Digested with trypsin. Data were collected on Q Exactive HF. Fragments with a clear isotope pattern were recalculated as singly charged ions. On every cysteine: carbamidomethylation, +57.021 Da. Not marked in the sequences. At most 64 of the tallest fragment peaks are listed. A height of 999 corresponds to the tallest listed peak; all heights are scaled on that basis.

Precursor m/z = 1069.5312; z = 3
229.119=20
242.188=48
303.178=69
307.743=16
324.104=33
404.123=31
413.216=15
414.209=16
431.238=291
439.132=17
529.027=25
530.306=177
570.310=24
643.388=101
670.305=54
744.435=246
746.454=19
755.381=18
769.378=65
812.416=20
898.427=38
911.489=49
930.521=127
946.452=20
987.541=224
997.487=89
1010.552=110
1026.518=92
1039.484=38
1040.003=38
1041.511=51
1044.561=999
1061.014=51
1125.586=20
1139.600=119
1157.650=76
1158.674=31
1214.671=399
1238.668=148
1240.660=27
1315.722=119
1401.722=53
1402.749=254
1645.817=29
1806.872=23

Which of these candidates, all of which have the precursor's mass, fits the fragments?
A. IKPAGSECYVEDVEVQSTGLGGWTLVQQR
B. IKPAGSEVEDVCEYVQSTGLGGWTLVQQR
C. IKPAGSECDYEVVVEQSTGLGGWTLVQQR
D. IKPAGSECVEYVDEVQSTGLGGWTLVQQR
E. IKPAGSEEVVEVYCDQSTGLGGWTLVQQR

IKPAGSEEVVEVYCDQSTGLGGWTLVQQR, option E. Match counts for b and y ions: 14 for A, 18 for B, 14 for C, 14 for D and 22 for E.

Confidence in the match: high
Assignments: EV internal = 229.12, b_2 = 242.19, y_2 = 303.18, YC internal = 324.10, CDQ internal = 404.12, y_3-NH3 = 414.21, y_3 = 431.24, YCD internal = 439.13, y_4 = 530.31, b_11++ = 570.31, y_5 = 643.39, y_6 = 744.44, b_8 = 812.42, b_9 = 911.49, y_7 = 930.52, b_17++ = 946.45, y_8 = 987.54, b_10 = 1010.55, y_9 = 1044.56, b_11 = 1139.60, y_10 = 1157.65, y_11 = 1214.67, b_12 = 1238.67, y_12 = 1315.72, b_13 = 1401.72, y_13 = 1402.75, y_15 = 1645.82